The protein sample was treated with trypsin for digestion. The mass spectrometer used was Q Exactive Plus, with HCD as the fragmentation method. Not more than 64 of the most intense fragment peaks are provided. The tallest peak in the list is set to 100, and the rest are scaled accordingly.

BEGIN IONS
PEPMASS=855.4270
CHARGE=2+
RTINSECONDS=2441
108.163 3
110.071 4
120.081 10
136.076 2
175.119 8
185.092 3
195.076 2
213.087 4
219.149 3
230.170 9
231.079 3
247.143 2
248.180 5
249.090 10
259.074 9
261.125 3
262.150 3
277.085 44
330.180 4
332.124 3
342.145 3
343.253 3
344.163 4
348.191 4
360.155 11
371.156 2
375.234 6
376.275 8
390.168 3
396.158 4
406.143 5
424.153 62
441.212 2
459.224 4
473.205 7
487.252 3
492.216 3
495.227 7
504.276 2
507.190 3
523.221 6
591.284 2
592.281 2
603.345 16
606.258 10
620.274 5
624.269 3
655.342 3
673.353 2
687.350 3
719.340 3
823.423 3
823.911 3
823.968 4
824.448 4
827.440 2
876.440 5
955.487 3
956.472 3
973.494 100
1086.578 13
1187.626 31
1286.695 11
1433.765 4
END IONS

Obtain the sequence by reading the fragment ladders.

The precursor sits at m/z 855.4270 with charge 2+, so the neutral mass is 1708.839 Da.

y series (read from the C-terminus; start 19.018, water plus a proton):
y1 175.119: +156.101 = R
y2 262.150: +87.031 = S
y3 375.234: +113.084 = L/I
y4 504.276: +129.042 = E
y5 603.345: +99.069 = V
y 876.440: +273.095 = a gap consistent with C(+57.02) + L/I, or S + W
y 973.494: +97.054 = P
y 1086.578: +113.084 = L/I
y 1187.626: +101.048 = T
y 1286.695: +99.069 = V
y 1433.765: +147.070 = F
Between the last y ion and the whole peptide (MH+): 276.08 = a gap consistent with E + M(+15.99)

From the N-terminus, the b series, with one proton (1.007) as its origin:
b2 277.085: +276.078 = a gap consistent with E + M(+15.99)
b3 424.153: +147.068 = F
b4 523.221: +99.068 = V
b5 624.269: +101.048 = T

From these steps alone: (276.078 Da)FVTLP(273.095 Da)VELSR. I and L are not distinguished.

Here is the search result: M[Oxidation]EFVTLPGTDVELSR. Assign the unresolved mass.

276.078: M[Oxidation]E, 276.078 by calculation
273.095: GTD, 273.096 by calculation
Its calculated mass is 1708.834 Da, and the precursor gives 1708.839.

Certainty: 99%
Fragment assignments: y9 = 973.494 | b3 = 424.153 | b2 = 277.085 | y11 = 1187.626 | y5 = 603.345 | y10 = 1086.578 | y12 = 1286.695 | b3-CH4SO = 360.155 | a2 = 249.090 | b5-H2O = 606.258 | immonium F = 120.081 | b2-H2O = 259.074 | y1 = 175.119 | a4 = 495.227 | b4 = 523.221 | y3 = 375.234 | y8 = 876.440 | b3-H2O = 406.143 | a3 = 396.158 | internal FVT = 348.191 | b4-CH4SO = 459.224 | y13 = 1433.765 | b2-CH4SO = 213.087 | internal FVT-H2O = 330.180 | b5 = 624.269 | prec-CH4SO++ = 823.423 | internal FV-CO = 219.149 | y9-NH3 = 956.472 | y9++ = 487.252 | b6-H2O = 719.340 | y9-H2O = 955.487 | y2 = 262.150 | internal FV = 247.143 | b6-CH4SO = 673.353 | y4 = 504.276 | internal PGTD = 371.156